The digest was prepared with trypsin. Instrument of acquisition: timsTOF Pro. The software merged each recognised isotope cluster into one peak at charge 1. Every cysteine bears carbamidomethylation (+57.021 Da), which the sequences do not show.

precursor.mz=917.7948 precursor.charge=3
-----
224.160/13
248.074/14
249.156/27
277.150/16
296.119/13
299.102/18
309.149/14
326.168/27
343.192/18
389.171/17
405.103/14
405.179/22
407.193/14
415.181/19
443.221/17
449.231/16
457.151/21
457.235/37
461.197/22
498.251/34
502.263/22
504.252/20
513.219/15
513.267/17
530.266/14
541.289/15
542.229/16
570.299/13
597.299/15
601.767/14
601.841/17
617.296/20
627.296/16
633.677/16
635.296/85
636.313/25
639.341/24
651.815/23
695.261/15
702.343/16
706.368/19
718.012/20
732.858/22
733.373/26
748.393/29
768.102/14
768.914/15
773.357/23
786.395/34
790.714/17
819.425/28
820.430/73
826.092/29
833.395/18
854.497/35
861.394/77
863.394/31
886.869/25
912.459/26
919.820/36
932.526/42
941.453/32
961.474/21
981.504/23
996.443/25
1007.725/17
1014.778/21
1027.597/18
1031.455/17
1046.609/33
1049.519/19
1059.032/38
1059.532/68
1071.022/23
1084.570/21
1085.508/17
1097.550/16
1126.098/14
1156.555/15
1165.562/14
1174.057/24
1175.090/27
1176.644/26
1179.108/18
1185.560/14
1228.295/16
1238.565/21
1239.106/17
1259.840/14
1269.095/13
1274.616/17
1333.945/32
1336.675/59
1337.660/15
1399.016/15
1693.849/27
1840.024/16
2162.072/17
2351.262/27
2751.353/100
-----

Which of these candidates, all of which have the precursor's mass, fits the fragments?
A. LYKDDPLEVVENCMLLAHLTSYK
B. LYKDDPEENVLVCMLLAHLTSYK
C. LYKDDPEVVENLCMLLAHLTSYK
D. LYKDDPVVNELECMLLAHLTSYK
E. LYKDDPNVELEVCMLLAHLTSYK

Answer C: LYKDDPEVVENLCMLLAHLTSYK.

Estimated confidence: 99%
What each peak is: 249.156 -> a2+, 277.150 -> b2+, 309.149 -> b5-H2O++, 326.168 -> int. PEV, 457.151 -> int. DDPE, 498.251 -> y4+, 502.263 -> b4-H2O+, 530.266 -> b9++, 617.296 -> b5-H2O+, 635.296 -> b5+, 651.815 -> b11++, 748.393 -> y6+, 819.425 -> y7+, 833.395 -> a7+, 861.394 -> b7+, 932.526 -> y8+, 1027.597 -> y9-H2O+, 1059.032 -> y18++, 1059.532 -> b9+, 1071.022 -> b18++, 1165.562 -> y20-NH3++, 1174.057 -> y20++, 1176.644 -> y10+, 1336.675 -> y11+, 2751.353 -> precursor+